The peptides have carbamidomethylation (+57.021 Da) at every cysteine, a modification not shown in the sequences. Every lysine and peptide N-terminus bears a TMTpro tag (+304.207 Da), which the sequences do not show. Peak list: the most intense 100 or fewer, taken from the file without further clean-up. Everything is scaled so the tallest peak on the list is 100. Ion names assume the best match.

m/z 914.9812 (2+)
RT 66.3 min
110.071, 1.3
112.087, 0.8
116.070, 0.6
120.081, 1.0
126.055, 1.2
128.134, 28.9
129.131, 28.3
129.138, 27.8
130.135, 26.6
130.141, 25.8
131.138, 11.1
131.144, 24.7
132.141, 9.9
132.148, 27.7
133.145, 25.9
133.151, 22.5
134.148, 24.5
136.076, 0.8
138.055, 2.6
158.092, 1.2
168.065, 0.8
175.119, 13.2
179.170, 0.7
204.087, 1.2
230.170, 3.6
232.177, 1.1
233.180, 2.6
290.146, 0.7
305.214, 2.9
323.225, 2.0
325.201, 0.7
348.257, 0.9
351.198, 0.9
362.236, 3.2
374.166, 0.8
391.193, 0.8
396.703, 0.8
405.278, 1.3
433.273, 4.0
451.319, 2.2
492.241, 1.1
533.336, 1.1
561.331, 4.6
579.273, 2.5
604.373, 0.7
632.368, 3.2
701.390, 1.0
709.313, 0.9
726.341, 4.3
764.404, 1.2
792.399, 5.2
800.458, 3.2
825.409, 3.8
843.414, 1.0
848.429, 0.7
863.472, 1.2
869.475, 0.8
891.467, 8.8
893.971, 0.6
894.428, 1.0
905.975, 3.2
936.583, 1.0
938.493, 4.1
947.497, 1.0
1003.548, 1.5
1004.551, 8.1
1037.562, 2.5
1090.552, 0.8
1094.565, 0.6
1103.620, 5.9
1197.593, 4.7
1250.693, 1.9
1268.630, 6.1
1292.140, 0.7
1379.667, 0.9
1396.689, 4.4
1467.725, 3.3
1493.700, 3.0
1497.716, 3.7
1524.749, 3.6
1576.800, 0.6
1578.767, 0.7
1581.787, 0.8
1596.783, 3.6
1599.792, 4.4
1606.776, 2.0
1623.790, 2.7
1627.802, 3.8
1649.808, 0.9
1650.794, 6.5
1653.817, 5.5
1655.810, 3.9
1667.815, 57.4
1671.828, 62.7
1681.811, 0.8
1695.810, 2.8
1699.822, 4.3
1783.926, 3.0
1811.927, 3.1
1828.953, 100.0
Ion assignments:
- p, 1828.953
- tag reporter, 128.134
- tag reporter, 129.131
- tag reporter, 129.138
- tag reporter, 132.148
- tag reporter, 130.135
- tag reporter, 133.145
- tag reporter, 130.141
- tag reporter, 131.144
- tag reporter, 134.148
- tag reporter, 133.151
- y1, 175.119
- tag reporter, 131.138
- tag reporter, 132.141
- b6, 891.467
- b7, 1004.551
- y11, 1268.630
- b8, 1103.620
- b5, 792.399
- y10, 1197.593
- b3, 561.331
- y12, 1396.689
- y6, 726.341
- y8, 938.493
- b2, 433.273
- y7, 825.409
- y13, 1467.725
- p-H2O++, 905.975
- b1, 362.236
- b4, 632.368
- intact tag, 305.214
- y9, 1037.562
- y5, 579.273
- b9, 1250.693
- a2, 405.278
- y1-NH3, 158.092
- a5, 764.404
- a6, 863.472
- a3, 533.336
- y4, 492.241
- immonium F, 120.081
- y6-NH3, 709.313
- y12-NH3, 1379.667
- y3, 391.193
- y3-NH3, 374.166
- immonium R-NH3, 112.087
- y2, 290.146
- a4, 604.373
Rank 1: GAQACVLVFSTTDR
Probability correct: 0.99
Mods: only the fixed ones
Chemical formula: C72[13C]7H130N20[15N]2O25S
Mass error: +0.3 ppm
Share of listed intensity explained: 70%
Backbone bonds with an ion: 13 of 13
From protein: Ras-related protein Rab-23 (Rab23, D3ZRM5)
Taxon: Rattus norvegicus
Observed mass: 1827.948 Da
Residues whose order the peaks leave open: none

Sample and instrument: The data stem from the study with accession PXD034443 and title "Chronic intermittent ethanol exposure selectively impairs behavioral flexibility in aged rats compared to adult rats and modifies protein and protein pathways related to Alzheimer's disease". The sample under study is from Rattus norvegicus. Sample details: material: hippocampus; time: aged (70 weeks old at start); tmt mix: ethanol gavage and water gavage rats; fraction: 17. For digestion, trypsin was used. The data come from Q Exactive HF.